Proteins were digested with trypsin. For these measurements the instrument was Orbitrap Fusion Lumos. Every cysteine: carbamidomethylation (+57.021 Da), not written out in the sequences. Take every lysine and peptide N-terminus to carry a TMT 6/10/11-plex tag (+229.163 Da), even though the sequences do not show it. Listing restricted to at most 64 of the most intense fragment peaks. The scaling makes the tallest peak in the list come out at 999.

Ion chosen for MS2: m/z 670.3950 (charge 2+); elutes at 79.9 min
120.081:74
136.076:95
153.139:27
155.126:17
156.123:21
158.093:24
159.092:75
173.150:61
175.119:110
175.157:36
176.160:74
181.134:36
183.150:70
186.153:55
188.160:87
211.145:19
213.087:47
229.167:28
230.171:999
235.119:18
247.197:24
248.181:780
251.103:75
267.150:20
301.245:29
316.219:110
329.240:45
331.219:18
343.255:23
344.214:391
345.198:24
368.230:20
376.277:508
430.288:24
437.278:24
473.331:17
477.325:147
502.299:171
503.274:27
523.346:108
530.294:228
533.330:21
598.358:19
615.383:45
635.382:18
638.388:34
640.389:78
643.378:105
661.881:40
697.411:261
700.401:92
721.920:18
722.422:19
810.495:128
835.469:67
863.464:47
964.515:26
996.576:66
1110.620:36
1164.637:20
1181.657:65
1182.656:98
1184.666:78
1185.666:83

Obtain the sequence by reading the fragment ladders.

Charge 2+ and m/z 670.3950 put the neutral mass of the precursor at 1338.775 Da.

Starting from water plus a proton (19.018), the y series reads from the C-terminus:
y1 376.277: +357.259 = K(+229.16)
y2 477.325: +101.048 = T
y3 640.389: +163.064 = Y
y4 697.411: +57.022 = G
y5 810.495: +113.084 = L/I
y6 996.576: +186.081 = W
Last y -> MH+ (whole peptide): 343.21 = N with the terminal +229.16

Start at 1.007 (a proton) and follow the b series from the N-terminus:
b1 344.214: +343.207 = N with the terminal +229.16
b2 530.294: +186.080 = W
b3 643.378: +113.084 = L/I
b4 700.401: +57.023 = G
b5 863.464: +163.063 = Y
b6 964.515: +101.051 = T
Beyond the last b ion, up to the whole peptide (MH+, less water): 357.26 = K(+229.16)

Peptide match NWLGYTK; calc. mass 1338.770 Da. Telling L from I takes more than these masses.

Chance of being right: 0.99
Peak annotations: Y immonium 136.076, W immonium 159.092, intact tag 230.171, a1 316.219, b1 344.214, y1 376.277, y2 477.325, a2 502.299, b2 530.294, a3 615.383, y3 640.389, b3 643.378, prec-NH3++ 661.881, y4 697.411, b4 700.401, y5 810.495, a5 835.469, b5 863.464, b6 964.515, y6 996.576